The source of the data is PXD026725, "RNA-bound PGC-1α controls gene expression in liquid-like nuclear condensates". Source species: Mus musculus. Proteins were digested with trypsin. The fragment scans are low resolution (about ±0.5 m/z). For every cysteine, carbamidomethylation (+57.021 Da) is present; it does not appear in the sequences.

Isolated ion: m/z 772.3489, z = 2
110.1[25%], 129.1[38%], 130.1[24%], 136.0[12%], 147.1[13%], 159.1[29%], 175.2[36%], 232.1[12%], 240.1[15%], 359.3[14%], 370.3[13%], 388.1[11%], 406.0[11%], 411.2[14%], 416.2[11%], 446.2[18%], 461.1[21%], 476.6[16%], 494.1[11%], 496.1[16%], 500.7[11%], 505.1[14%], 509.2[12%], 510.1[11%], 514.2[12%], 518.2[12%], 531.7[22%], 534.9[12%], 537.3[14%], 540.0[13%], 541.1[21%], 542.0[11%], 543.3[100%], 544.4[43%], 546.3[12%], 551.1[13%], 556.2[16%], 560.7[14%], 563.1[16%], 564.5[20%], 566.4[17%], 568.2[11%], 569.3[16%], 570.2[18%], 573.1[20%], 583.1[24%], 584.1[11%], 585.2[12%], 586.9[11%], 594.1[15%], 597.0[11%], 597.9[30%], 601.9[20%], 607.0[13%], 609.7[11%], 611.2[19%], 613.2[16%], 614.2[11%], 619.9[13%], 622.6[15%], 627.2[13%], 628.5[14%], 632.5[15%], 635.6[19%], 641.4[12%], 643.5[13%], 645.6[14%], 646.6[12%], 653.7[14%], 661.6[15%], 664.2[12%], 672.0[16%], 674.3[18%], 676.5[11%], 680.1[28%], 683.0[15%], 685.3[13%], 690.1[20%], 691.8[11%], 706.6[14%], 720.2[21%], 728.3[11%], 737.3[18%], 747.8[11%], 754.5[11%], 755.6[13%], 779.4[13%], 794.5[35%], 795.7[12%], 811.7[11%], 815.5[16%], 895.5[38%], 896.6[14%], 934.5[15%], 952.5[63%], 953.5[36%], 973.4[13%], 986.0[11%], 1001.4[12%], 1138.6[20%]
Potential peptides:
1. SSSGSWGTGGHPSPSR (99%)
Modified residues: none
Elemental formula: C63H94N22O24
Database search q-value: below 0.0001
Source protein: Transcription factor 4 (Tcf4, Q60722)
Location: 54-69
Observed mass: 1542.683 Da
Order taken from the database: S1-S5, G10-H11, P14-S15
Ions assigned:
- y(5), 543.3
- y(10), 952.5
- y(5) 13C, 544.4
- y(9), 895.5
- y(10) 13C, 953.5
- y(1), 175.2
- y(8), 794.5
- immonium W, 159.1
- immonium H, 110.1
- y(11), 1138.6
- y(7), 737.3
- y(4), 446.2
- y(10)-H2O, 934.5
- y(9) 13C, 896.6
- y(3), 359.3
- a(2), 147.1
- y(8) 13C, 795.7
- b(11), 1001.4
- b(5)-H2O, 388.1